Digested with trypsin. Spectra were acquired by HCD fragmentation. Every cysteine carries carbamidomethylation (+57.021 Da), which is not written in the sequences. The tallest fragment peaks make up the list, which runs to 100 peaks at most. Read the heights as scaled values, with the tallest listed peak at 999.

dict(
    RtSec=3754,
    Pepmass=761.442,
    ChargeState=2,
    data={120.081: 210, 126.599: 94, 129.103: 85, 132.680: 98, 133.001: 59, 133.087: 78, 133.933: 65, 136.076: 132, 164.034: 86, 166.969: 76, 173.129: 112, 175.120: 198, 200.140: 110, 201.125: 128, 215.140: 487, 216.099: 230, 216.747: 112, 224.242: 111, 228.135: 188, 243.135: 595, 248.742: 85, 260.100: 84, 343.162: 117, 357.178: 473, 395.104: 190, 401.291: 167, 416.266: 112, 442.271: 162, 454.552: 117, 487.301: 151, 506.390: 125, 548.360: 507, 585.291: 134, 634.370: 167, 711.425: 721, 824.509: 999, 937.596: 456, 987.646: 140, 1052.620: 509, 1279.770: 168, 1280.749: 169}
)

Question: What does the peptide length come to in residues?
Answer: A total of 12 residues.

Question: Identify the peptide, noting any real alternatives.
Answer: LENLDILYFLLR (confident, 99%)

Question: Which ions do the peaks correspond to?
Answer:
* 120.08 = imm. F
* 136.08 = imm. Y
* 175.12 = y1
* 200.14 = int. NL-CO
* 215.14 = a2
* 228.14 = int. NL
* 243.14 = b2
* 343.16 = int. NLD
* 357.18 = b3
* 401.29 = y3
* 548.36 = y4
* 585.29 = b5
* 711.43 = y5
* 824.51 = y6
* 937.60 = y7
* 1052.62 = y8

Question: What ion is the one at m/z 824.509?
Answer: The ion y6 gives the peak at m/z 824.509; it corresponds to the last 6 residues (LYFLLR), charge 1+.

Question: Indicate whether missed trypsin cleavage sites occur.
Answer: No missed sites.